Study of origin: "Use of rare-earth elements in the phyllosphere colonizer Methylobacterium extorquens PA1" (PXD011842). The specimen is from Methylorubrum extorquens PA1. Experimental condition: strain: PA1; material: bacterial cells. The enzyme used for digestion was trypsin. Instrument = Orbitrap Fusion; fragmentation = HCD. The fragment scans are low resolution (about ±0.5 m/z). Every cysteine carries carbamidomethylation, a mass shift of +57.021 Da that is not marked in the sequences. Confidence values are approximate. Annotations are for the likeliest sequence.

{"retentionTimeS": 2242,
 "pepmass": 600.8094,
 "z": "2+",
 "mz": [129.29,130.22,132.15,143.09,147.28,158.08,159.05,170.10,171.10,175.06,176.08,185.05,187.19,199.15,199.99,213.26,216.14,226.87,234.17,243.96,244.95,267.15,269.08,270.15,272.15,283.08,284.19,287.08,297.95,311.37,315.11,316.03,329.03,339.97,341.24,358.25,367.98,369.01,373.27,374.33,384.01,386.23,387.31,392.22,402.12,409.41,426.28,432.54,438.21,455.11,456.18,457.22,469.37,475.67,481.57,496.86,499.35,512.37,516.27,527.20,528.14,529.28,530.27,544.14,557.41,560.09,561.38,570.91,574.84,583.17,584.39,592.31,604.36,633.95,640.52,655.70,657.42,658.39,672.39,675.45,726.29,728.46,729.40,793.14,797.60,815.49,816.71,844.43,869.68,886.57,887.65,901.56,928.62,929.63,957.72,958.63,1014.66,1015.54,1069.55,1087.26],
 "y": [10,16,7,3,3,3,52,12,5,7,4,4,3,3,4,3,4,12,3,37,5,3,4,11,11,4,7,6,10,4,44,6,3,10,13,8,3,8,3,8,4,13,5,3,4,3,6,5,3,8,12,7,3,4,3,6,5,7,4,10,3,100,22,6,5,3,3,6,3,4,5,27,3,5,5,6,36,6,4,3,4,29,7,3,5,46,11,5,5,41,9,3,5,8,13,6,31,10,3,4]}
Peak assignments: y1 +R (175.06), y5 (529.28), y6 +Q (657.42), y7 +A (728.46), y8 +S (815.49), y9 +A (886.57), y10 +A (957.72), y11 +G (1014.66), b2 +WG (243.96), b3 +A (315.11), b4 +A (386.23), b7 +SAQ (672.39), y2-H2O (270.15), y5-NH3 (512.37), a2 (216.14), y5 iso1 (530.27), y6 iso1 (658.39), y7 iso1 (729.40), y9 iso1 (887.65), y10 iso1 (958.63), y11 iso1 (1015.54)
Proposed peptide: WGAASAQPGSLR, probability 0.99
Theoretical neutral mass: 1199.6047 Da
Mass error: -0.4 ppm
Bonds covered: 8 of 11
Precursor neutral mass: 1199.604 Da